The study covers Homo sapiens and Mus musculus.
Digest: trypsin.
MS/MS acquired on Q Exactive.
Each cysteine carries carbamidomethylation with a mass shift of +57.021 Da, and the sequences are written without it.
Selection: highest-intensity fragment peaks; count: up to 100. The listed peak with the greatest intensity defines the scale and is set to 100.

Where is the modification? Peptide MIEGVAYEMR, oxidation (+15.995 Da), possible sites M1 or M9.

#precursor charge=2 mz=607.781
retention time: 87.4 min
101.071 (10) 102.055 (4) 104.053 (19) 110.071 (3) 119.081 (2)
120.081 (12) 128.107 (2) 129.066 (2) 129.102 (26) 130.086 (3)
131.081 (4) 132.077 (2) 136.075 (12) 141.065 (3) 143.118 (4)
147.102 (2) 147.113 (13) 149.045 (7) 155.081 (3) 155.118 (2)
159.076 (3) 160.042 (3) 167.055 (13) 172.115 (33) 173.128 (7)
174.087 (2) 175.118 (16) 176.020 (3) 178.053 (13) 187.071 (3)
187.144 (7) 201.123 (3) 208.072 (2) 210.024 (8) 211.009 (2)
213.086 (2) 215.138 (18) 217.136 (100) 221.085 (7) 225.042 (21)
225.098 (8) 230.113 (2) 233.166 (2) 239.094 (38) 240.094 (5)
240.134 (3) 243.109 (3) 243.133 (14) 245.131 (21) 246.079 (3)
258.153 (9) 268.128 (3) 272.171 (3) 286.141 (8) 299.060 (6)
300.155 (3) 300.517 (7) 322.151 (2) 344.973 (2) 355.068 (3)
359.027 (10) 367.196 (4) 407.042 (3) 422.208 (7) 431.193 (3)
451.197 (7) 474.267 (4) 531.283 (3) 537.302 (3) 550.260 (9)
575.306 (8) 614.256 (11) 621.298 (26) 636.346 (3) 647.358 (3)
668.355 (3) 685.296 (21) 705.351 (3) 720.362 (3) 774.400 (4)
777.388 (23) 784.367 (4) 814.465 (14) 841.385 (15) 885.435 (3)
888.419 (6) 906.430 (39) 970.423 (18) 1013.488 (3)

It sits on M9: MIEGVAYEM[Oxidation]R. b2 at 245.131, y5 at 685.296 and y8 at 970.423 can be explained by M9 but not by M1.

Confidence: confident, 99%
Ion assignments:
| m/z | ion |
|---|---|
| 102.055 | E immonium |
| 104.053 | M immonium |
| 136.075 | Y immonium |
| 175.118 | y1 |
| 217.136 | a2 |
| 245.131 | b2 |
| 258.153 | y2-CH4SO |
| 268.128 | internal EGV-H2O |
| 286.141 | internal EGV |
| 300.155 | internal IEG |
| 322.151 | y2 |
| 431.193 | b4 |
| 451.197 | y3 |
| 550.260 | y4-CH4SO |
| 614.256 | y4 |
| 621.298 | y5-CH4SO |
| 685.296 | y5 |
| 720.362 | y6-CH4SO |
| 777.388 | y7-CH4SO |
| 784.367 | y6 |
| 841.385 | y7 |
| 906.430 | y8-CH4SO |
| 970.423 | y8 |